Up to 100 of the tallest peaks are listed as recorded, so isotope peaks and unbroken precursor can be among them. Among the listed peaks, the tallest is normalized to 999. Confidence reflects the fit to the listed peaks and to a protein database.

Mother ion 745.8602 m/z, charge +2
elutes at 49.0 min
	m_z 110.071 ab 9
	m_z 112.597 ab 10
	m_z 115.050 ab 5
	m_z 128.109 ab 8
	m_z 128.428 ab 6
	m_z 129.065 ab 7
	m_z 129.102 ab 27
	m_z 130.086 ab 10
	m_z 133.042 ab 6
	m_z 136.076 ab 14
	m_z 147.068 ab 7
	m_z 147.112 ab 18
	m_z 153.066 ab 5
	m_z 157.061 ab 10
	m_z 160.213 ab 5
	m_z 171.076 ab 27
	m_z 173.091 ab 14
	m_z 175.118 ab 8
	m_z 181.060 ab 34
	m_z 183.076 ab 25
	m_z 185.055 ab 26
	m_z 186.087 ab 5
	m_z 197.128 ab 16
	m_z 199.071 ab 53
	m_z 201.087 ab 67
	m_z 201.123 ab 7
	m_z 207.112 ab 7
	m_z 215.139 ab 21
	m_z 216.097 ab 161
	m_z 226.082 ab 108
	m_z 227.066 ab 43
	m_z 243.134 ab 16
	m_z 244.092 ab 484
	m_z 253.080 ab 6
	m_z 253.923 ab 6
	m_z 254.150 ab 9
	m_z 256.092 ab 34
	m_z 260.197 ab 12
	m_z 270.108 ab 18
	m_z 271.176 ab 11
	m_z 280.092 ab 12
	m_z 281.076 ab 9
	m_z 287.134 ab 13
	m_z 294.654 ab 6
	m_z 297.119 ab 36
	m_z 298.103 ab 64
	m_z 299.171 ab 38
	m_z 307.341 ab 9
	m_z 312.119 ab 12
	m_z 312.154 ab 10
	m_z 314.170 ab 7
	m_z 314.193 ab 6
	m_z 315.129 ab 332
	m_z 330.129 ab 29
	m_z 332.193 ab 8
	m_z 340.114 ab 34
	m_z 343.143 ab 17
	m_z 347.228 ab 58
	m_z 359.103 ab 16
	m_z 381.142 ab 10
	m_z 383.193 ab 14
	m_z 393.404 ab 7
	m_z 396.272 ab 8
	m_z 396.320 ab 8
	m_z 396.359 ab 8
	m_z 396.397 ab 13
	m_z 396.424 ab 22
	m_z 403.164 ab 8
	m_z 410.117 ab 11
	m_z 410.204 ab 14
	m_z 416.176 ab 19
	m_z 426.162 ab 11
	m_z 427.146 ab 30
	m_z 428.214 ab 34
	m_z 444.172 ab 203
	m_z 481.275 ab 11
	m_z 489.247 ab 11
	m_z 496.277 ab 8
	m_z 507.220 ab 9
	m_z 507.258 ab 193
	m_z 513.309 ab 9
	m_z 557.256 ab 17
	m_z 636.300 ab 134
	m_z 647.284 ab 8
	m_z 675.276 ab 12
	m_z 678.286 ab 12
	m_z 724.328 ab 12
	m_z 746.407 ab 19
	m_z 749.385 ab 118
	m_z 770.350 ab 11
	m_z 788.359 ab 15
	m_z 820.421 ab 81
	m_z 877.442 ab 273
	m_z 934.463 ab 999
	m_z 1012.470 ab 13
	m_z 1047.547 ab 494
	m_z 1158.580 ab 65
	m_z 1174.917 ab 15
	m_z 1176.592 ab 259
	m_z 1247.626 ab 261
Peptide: NEAEIGGALEC(+57.02)SLK (very high, 99%)
PTMs: carbamidomethylation on C11 | Molecular formula: C61H103N17O24S | Precursor error: -1.6 ppm | Explained intensity: 87% | Bonds covered: 12 of 13 | Source protein: Aldo-keto reductase, putative (G4LXS0) | Location: 50-63 | Neutral mass: 1489.706 Da | Stretches of unproven order: N1-E2
Peak annotations: int(GG) at 115.05, int(GA) at 129.07, y1-H2O at 129.10, y1-NH3 at 130.09, immonium C(cam) at 133.04, y1 at 147.11, int(EA-CO) at 173.09, int(EA-H2O) at 183.08, int(GGA) at 186.09, int(EA) at 201.09, int(SL) at 201.12, int(EI-CO) at 215.14, a2 at 216.10, b2-H2O at 226.08, b2-NH3 at 227.07, int(EI) at 243.13, b2 at 244.09, y2 at 260.20, a3 at 287.13, b3-H2O at 297.12, b3-NH3 at 298.10, int(IGGA) at 299.17, int(EAE-H2O) at 312.12, int(AEI) at 314.17, b3 at 315.13, int(EAE) at 330.13, y3 at 347.23, int(LEC(+57.02)) at 403.16, a4 at 416.18, b4-H2O at 426.16, b4-NH3 at 427.15, b4 at 444.17, y4-H2O at 489.25, y4 at 507.26, b5 at 557.26, y5 at 636.30, b8-H2O at 724.33, y6 at 749.39, y7 at 820.42, y8 at 877.44, y9 at 934.46, y10 at 1047.55, y11-H2O at 1158.58, y11 at 1176.59, y12 at 1247.63

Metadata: Species: Schistosoma mansoni. Sample details: material: esophageal fragment of adult worm; time: adult, 45 days after mouse infection. The digesting enzyme was trypsin. The mass spectrometer was Q Exactive HF.